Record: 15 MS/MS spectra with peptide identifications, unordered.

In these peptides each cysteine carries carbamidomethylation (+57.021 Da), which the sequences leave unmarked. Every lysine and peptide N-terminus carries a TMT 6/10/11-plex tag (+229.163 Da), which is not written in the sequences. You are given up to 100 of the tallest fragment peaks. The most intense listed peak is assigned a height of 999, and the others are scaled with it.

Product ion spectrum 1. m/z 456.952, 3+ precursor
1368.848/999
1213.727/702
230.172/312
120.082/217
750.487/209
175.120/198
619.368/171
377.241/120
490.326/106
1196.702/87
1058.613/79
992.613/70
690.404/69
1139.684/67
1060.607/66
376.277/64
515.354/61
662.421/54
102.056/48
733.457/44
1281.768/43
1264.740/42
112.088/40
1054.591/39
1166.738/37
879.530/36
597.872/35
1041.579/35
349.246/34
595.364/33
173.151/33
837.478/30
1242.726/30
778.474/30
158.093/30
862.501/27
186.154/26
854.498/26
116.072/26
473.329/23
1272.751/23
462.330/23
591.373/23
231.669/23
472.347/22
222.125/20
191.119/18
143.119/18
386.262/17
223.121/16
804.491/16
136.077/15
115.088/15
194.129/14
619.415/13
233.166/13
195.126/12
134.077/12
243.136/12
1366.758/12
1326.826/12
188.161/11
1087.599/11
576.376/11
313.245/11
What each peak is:
175.120,y1 +R
750.487,y4 +AFK
879.530,y5 +E
992.613,y6 +I
377.241,b1 +F
490.326,b2 +I
619.368,b3 +E
690.404,b4 +A
837.478,b5 +F
597.872,b6++ +K
158.093,y1-NH3
515.354,y2-NH3
662.421,y3-NH3
733.457,y4-NH3
862.501,y5-NH3
349.246,a1
462.330,a2
591.373,a3
1368.848,prec
576.376,int. AFK
102.056,Imm-E
112.088,Imm-R-NH3
120.082,Imm-F
230.172,tag ion
Candidate peptides:
1. FIEAFKR (0.99)
Monoisotopic mass: 1367.8331 Da

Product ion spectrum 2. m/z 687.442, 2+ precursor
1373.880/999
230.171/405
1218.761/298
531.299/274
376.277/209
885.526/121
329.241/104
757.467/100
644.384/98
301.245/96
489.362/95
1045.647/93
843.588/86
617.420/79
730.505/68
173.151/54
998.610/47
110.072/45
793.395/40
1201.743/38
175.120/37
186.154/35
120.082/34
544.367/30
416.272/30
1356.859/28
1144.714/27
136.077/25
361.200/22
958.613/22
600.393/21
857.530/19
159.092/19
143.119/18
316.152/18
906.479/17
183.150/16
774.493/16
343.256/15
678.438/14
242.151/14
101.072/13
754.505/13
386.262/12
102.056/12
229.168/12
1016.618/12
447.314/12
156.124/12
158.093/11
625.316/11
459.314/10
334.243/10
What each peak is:
376.277,y1 +K
489.362,y2 +I
617.420,y3 +Q
730.505,y4 +L
843.588,y5 +I
958.613,y6 +D
1045.647,y7 +S
329.241,b1 +V
416.272,b2 +S
531.299,b3 +D
644.384,b4 +I
757.467,b5 +L
885.526,b6 +Q
998.610,b7 +I
600.393,y3-NH3
301.245,a1
857.530,a6
678.438,prec-H2O++
1373.880,prec
316.152,int. SDI
101.072,Imm-Q
230.171,tag ion
Candidate peptides:
1. VSDILQIK (0.99)
Monoisotopic mass: 1372.8695 Da

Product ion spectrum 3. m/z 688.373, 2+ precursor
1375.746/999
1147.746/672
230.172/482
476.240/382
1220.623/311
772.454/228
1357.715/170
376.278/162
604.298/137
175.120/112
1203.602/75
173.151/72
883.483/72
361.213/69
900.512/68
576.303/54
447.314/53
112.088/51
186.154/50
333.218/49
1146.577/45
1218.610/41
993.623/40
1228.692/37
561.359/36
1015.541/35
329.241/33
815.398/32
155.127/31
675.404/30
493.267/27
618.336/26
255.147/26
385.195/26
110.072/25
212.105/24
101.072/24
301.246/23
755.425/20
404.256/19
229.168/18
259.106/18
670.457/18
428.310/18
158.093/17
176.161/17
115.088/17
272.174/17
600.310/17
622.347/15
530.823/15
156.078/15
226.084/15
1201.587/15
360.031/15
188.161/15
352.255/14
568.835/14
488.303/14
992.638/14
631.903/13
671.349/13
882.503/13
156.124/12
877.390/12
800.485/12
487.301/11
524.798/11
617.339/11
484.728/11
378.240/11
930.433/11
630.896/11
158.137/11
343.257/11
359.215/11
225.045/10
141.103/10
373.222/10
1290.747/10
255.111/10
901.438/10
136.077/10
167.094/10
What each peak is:
376.278,y1 +K
447.314,y2 +A
561.359,y3 +N
675.404,y4 +N
772.454,y5 +P
900.512,y6 +Q
1015.541,y7 +D
361.213,b1 +M
476.240,b2 +D
604.298,b3 +Q
815.398,b5 +PN
755.425,y5-NH3
883.483,y6-NH3
333.218,a1
576.303,a3
1375.746,prec
101.072,Imm-Q
230.172,tag ion
Candidate peptides:
1. MDQPNNAK (0.99)
Monoisotopic mass: 1374.7331 Da

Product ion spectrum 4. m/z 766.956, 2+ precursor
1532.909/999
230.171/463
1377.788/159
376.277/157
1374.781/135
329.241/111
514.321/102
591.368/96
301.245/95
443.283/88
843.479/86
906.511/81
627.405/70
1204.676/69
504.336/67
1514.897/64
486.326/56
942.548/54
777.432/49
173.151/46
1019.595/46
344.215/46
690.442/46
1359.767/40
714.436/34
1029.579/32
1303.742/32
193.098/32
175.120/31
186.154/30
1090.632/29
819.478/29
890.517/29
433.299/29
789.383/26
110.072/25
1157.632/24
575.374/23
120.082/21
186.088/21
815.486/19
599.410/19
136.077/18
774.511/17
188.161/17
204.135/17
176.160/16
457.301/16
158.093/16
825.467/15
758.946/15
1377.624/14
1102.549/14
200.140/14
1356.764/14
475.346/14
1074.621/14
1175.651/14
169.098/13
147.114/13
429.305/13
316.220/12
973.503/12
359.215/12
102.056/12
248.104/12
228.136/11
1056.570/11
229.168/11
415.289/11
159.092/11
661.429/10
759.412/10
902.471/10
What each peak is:
376.277,y1 +K
504.336,y2 +Q
591.368,y3 +S
690.442,y4 +V
819.478,y5 +E
906.511,y6 +S
1019.595,y7 +L
1090.632,y8 +A
1204.676,y9 +N
329.241,b1 +V
443.283,b2 +N
514.321,b3 +A
627.405,b4 +L
714.436,b5 +S
843.479,b6 +E
942.548,b7 +V
1029.579,b8 +S
1157.632,b9 +Q
825.467,b6-H2O
301.245,a1
415.289,a2
486.326,a3
599.410,a4
815.486,a6
1532.909,prec
102.056,Imm-E
230.171,tag ion
Candidate peptides:
1. VNALSEVSQK (0.99)
Monoisotopic mass: 1531.8976 Da

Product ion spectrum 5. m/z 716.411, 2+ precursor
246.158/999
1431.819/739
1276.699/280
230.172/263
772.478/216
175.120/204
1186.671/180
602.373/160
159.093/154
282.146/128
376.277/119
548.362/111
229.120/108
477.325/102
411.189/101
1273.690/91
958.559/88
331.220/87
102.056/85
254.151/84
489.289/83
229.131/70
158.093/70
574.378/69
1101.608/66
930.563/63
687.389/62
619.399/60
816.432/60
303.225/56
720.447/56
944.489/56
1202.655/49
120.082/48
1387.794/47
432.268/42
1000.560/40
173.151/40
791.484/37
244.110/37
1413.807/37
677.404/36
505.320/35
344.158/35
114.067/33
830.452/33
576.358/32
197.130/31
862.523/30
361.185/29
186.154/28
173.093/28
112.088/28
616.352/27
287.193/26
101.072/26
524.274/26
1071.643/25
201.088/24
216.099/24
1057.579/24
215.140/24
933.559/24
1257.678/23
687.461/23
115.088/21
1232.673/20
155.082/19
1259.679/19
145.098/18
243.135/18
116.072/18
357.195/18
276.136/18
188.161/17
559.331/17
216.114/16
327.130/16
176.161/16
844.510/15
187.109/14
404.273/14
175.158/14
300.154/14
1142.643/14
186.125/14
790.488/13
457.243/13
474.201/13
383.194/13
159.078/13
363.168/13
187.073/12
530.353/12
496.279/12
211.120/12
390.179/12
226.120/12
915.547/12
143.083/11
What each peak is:
175.120,y1 +R
246.158,y2 +A
361.185,y3 +D
830.452,y7
1000.560,y9 +GL
1101.608,y10 +T
331.220,b1 +T
432.268,b2 +T
489.289,b3 +G
602.373,b4 +L
772.478,b6 +LG
958.559,b7 +W
1071.643,b8 +I
1186.671,b9 +D
158.093,y1-NH3
229.131,y2-NH3
344.158,y3-NH3
457.243,y4-NH3
303.225,a1
404.273,a2
574.378,a4
930.563,a7
1431.819,prec
159.078,int. TG
187.073,int. DA
216.114,int. GW-CO
229.120,int. ID
244.110,int. GW
300.154,int. IDA
357.195,int. LGW
112.088,Imm-R-NH3
159.093,Imm-W
230.172,tag ion
Candidate peptides:
1. TTGLLGWIDAR (0.99)
Monoisotopic mass: 1430.8085 Da

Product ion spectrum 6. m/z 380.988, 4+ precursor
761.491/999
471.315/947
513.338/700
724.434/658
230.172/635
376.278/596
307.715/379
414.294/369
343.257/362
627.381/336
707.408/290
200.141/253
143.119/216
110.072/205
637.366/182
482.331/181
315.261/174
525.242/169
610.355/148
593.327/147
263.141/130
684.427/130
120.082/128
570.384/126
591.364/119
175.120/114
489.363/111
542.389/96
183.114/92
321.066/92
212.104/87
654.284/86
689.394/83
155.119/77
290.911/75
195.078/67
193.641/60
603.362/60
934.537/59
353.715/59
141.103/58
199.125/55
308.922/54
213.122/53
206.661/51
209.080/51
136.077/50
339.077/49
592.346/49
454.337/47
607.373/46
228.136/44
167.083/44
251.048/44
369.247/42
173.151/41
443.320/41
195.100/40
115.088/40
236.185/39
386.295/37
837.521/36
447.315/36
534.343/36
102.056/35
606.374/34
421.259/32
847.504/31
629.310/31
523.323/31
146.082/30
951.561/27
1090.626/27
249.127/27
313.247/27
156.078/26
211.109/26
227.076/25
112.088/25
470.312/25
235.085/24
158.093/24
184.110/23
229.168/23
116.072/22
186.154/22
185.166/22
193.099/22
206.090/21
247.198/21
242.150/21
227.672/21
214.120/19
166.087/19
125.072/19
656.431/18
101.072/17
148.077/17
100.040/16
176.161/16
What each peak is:
376.278,y1 +K
513.338,y2 +H
627.381,y3 +N
724.434,y4 +P
242.150,y4+++
837.521,y5 +I
951.561,y6 +N
343.257,b1 +I
414.294,b2 +A
471.315,b3 +G
570.384,b4 +V
684.427,b5 +N
610.355,y3-NH3
707.408,y4-NH3
934.537,y6-NH3
1090.626,y8-NH3
315.261,a1
386.295,a2
443.320,a3
542.389,a4
656.431,a5
184.110,int. PN-CO
200.141,int. NI-CO
212.104,int. PN
214.120,int. VN
228.136,int. NI
110.072,Imm-H
230.172,tag ion
Candidate peptides:
1. IAGVNIPNHK (0.99)
Monoisotopic mass: 1519.9240 Da

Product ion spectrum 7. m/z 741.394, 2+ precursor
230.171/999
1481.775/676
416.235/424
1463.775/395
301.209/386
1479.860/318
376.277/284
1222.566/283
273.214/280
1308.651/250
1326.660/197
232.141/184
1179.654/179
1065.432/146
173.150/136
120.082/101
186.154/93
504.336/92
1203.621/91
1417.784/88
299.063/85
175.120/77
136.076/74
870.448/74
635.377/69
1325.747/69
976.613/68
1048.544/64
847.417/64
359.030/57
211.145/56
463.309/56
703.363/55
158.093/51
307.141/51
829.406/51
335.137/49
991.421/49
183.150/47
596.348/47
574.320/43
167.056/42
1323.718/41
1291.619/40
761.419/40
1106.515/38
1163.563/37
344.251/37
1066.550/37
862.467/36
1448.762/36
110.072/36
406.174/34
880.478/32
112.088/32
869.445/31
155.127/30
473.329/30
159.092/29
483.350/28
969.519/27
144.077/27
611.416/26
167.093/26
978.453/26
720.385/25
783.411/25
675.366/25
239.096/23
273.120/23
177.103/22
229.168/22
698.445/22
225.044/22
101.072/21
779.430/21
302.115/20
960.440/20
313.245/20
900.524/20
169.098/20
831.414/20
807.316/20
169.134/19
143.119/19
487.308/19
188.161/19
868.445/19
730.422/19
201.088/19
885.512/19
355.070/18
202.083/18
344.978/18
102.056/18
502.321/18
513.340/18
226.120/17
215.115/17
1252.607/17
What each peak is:
376.277,y1 +K
504.336,y2 +Q
779.430,y4 +QM[+15.9949]
880.478,y5 +T
1066.550,y6 +W
301.209,b1 +A
416.235,b2 +D
703.363,b4 +WT
831.414,b5 +Q
978.453,b6 +M[+15.9949]
1106.515,b7 +Q
487.308,y2-NH3
761.419,y4-H2O
862.467,y5-H2O
1048.544,y6-H2O
960.440,b6-H2O
273.214,a1
574.320,a3
675.366,a4
101.072,Imm-Q
159.092,Imm-W
230.171,tag ion
Candidate peptides:
1. ADWTQM[+15.9949]QK (0.99)
Monoisotopic mass: 1480.7750 Da

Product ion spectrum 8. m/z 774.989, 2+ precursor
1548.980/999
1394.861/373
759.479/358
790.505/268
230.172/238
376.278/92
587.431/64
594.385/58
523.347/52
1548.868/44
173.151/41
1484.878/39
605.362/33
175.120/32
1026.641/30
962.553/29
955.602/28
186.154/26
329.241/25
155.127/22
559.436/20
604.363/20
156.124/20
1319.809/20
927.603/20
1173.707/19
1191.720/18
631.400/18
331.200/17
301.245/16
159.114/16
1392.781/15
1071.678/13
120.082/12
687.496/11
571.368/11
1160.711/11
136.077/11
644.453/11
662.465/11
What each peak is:
376.278,y1 +K
523.347,y2 +F
594.385,y3 +A
790.505,y5 +PV
962.553,y7 +GD
587.431,b1 +K
644.453,b2 +G
759.479,b3 +D
955.602,b5 +PV
1026.641,b6 +A
1173.707,b7 +F
559.436,a1
927.603,a5
1548.980,prec
120.082,Imm-F
230.172,tag ion
Candidate peptides:
1. KGDPVAFK (0.99)
Monoisotopic mass: 1547.9644 Da

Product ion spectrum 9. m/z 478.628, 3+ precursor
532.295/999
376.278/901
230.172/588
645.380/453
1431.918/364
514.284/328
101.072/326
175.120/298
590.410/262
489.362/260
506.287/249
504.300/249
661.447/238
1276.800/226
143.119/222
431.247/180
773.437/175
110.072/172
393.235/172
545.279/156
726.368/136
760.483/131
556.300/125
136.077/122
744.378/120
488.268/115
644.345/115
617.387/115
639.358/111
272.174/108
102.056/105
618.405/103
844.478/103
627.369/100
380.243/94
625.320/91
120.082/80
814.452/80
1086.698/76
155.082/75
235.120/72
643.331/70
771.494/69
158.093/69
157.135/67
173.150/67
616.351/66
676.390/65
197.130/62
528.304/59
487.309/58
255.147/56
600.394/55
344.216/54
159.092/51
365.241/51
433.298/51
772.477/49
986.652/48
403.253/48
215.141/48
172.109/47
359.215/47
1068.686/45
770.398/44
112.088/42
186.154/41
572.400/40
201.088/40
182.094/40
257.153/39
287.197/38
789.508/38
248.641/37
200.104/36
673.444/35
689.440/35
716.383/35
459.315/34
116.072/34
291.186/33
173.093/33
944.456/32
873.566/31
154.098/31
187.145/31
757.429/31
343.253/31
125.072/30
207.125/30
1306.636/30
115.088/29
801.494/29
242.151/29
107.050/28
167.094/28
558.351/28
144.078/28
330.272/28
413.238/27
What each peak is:
376.278,y1 +K
590.410,y3 +LT
661.447,y4 +A
789.508,y5 +Q
344.216,b2 +GG
431.247,b3 +S
532.295,b4 +T
645.380,b5 +I
773.437,b6 +Q
844.478,b7 +A
459.315,y2-H2O
572.400,y3-H2O
771.494,y5-H2O
772.477,y5-NH3
413.238,b3-H2O
514.284,b4-H2O
627.369,b5-H2O
403.253,a3
504.300,a4
617.387,a5
101.072,Imm-Q
230.172,tag ion
Candidate peptides:
1. GGSTIQALTK (0.99)
Monoisotopic mass: 1432.8655 Da

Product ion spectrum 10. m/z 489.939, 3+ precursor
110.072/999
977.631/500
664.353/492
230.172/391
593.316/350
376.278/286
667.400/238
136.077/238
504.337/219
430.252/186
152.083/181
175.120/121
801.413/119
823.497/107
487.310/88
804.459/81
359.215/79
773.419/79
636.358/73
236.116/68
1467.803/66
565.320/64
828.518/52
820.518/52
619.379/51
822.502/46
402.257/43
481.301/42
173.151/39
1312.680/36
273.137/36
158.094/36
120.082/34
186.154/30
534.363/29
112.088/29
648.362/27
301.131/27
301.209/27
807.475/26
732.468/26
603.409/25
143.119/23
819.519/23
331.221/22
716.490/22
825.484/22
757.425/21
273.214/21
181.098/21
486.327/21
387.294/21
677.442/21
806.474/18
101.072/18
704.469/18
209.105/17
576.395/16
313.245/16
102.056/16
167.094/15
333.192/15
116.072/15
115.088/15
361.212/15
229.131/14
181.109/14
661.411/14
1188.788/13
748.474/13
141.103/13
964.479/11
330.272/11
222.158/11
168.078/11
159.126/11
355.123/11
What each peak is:
376.278,y1 +K
504.337,y2 +Q
667.400,y3 +Y
804.459,y4 +H
359.215,b1 +E
430.252,b2 +A
593.316,b3 +Y
664.353,b4 +A
801.413,b5 +H
964.479,b6 +Y
486.327,y2-H2O
487.310,y2-NH3
331.221,a1
402.257,a2
565.320,a3
636.358,a4
773.419,a5
1467.803,prec
181.109,int. AH-CO
209.105,int. AH
273.137,int. HY-CO
301.131,int. HY
101.072,Imm-Q
102.056,Imm-E
110.072,Imm-H
136.077,Imm-Y
230.172,tag ion
Candidate peptides:
1. EAYAHYQK (0.99)
Monoisotopic mass: 1466.7924 Da

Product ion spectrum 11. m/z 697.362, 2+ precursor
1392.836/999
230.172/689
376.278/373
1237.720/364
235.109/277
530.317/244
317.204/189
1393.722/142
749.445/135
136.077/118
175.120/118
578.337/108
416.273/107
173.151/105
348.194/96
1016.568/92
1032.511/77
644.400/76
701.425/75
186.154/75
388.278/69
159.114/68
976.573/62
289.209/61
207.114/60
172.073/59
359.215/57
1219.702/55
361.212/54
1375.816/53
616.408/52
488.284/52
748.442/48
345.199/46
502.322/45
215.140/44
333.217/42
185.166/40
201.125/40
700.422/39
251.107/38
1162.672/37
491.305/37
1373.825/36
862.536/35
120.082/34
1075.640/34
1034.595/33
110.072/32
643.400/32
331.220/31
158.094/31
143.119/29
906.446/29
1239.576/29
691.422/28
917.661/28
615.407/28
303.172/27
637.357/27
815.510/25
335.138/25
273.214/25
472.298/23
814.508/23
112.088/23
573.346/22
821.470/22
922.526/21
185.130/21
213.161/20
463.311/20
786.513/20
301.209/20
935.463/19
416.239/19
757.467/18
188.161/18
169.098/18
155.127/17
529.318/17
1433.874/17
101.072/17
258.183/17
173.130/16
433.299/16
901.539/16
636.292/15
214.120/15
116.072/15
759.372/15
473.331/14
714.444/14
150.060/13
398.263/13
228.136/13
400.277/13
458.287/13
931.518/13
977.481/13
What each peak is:
175.120,y1 +R
488.284,y4 +ALE
345.199,b1 +D
458.287,b2 +I
906.446,b6
977.481,b7 +A
158.094,y1-NH3
1032.511,y9-NH3
317.204,a1
1393.722,prec
112.088,Imm-R-NH3
230.172,tag ion
Candidate peptides:
1. DIMTTDALER (0.90)
Monoisotopic mass: 1392.7122 Da

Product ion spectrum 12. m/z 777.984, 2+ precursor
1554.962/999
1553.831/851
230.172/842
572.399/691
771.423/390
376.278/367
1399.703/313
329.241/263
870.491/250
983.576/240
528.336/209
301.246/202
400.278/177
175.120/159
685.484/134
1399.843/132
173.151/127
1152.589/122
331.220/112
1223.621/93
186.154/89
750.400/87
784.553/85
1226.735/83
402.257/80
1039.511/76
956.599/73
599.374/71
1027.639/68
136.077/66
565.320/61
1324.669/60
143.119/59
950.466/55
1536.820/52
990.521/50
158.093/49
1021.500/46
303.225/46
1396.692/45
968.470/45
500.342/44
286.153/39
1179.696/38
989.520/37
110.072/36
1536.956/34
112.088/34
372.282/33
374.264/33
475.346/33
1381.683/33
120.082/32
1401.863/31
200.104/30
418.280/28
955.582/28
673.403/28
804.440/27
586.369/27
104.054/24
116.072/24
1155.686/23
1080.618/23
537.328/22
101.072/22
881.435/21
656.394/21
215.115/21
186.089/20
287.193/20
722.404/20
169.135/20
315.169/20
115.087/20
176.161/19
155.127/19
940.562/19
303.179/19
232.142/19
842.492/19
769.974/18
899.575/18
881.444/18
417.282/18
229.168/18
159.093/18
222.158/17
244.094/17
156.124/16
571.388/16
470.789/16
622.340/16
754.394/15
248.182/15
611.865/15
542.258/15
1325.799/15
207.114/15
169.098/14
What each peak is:
376.278,y1 +K
475.346,y2 +V
572.399,y3 +P
685.484,y4 +L
784.553,y5 +V
899.575,y6 +D
956.599,y7 +G
1027.639,y8 +A
1226.735,y10 +AQ
329.241,b1 +V
400.278,b2 +A
528.336,b3 +Q
599.374,b4 +A
656.394,b5 +G
771.423,b6 +D
870.491,b7 +V
983.576,b8 +L
1179.696,b10 +PV
754.394,b6-NH3
301.246,a1
372.282,a2
500.342,a3
842.492,a7
955.582,a8
1554.962,prec
244.094,int. AGD
101.072,Imm-Q
230.172,tag ion
Candidate peptides:
1. VAQAGDVLPVK (0.99)
Monoisotopic mass: 1553.9547 Da

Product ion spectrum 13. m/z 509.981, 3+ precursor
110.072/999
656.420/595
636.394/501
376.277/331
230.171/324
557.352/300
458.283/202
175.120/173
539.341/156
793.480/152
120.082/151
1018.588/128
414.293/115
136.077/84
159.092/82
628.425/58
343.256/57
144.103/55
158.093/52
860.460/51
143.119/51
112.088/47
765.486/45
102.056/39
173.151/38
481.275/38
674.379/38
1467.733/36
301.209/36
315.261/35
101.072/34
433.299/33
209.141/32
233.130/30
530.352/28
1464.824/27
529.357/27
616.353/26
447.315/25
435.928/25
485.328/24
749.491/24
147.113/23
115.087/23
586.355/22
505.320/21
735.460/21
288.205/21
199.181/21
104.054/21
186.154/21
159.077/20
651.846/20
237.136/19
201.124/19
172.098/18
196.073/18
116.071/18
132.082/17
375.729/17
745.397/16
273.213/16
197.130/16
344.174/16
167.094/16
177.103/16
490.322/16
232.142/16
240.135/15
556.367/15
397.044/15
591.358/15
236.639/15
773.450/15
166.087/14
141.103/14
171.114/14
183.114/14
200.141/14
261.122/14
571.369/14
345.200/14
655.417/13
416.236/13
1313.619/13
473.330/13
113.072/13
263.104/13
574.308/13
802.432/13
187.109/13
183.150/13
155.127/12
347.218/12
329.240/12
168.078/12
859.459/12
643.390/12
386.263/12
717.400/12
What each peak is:
376.277,y1 +K
539.341,y2 +Y
636.394,y3 +P
735.460,y4 +V
343.256,b1 +L
458.283,b2 +D
557.352,b3 +V
656.420,b4 +V
793.480,b5 +H
315.261,a1
529.357,a3
628.425,a4
765.486,a5
197.130,int. VP
209.141,int. VH-CO
237.136,int. VH
110.072,Imm-H
136.077,Imm-Y
230.171,tag ion
Candidate peptides:
1. LDVVHVPYK (0.90)
2. IDVVHVPYK (0.10)
Monoisotopic mass: 1526.9226 Da

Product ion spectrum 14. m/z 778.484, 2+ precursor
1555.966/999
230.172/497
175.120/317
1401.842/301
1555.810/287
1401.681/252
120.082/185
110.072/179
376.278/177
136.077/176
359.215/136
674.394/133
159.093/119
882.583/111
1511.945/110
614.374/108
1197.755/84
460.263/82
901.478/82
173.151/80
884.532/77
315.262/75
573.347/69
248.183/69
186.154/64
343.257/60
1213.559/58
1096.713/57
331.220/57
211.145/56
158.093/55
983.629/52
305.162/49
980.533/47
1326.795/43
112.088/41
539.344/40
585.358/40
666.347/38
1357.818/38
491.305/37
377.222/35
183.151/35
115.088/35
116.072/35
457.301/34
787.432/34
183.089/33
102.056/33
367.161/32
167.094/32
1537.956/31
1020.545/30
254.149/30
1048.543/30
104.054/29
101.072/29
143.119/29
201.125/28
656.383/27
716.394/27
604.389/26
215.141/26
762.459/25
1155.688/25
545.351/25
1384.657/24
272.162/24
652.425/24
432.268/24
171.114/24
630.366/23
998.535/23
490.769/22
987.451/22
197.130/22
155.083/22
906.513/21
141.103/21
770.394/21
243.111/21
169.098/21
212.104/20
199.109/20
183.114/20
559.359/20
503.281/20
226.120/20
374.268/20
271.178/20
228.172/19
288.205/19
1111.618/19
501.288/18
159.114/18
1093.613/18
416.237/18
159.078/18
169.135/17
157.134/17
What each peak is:
175.120,y1 +R
288.205,y2 +I
559.359,y5 +TGL
882.583,y8 +PLI
983.629,y9 +T
1096.713,y10 +L
1197.755,y11 +T
359.215,b1 +E
460.263,b2 +T
573.347,b3 +L
674.394,b4 +T
884.532,b6 +PL
1155.688,b9 +ITG
158.093,y1-NH3
271.178,y2-NH3
656.383,b4-H2O
331.220,a1
432.268,a2
545.351,a3
1555.966,prec
102.056,Imm-E
112.088,Imm-R-NH3
230.172,tag ion
Candidate peptides:
1. ETLTPLITGLIR (0.99)
Monoisotopic mass: 1554.9548 Da

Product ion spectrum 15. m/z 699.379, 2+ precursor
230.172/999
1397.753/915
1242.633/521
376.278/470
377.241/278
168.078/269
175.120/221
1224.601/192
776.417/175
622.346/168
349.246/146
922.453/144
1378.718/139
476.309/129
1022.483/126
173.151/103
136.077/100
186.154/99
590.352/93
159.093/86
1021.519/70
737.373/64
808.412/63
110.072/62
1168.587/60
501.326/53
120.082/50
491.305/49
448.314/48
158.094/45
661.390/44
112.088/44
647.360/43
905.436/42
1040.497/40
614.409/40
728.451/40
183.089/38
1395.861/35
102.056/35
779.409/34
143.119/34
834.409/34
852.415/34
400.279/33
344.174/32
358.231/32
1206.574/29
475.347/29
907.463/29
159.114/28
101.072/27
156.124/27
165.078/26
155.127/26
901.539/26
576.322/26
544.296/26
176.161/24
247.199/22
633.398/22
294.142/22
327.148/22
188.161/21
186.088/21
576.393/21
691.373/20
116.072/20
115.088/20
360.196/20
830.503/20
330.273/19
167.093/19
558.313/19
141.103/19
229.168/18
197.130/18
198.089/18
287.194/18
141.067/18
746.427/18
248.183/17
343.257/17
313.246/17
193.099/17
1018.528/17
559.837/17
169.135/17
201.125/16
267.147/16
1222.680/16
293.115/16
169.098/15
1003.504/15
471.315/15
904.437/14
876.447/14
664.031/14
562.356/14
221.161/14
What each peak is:
376.278,y1 +K
491.305,y2 +D
622.346,y3 +M
737.373,y4 +D
808.412,y5 +A
922.453,y6 +N
1021.519,y7 +V
377.241,b1 +F
476.309,b2 +V
590.352,b3 +N
661.390,b4 +A
776.417,b5 +D
907.463,b6 +M
1022.483,b7 +D
904.437,y6-H2O
905.436,y6-NH3
1003.504,y7-H2O
349.246,a1
448.314,a2
562.356,a3
633.398,a4
1397.753,prec
120.082,Imm-F
230.172,tag ion
Candidate peptides:
1. FVNADMDK (0.99)
Monoisotopic mass: 1396.7426 Da

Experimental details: Sample: Cupriavidus necator H16. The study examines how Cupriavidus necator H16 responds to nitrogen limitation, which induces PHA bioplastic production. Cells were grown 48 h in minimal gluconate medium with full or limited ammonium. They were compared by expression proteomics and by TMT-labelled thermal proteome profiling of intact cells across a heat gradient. Enzyme: trypsin. Run on Q Exactive. Fragment peaks have been charge-reduced to 1+ wherever their charge could be determined.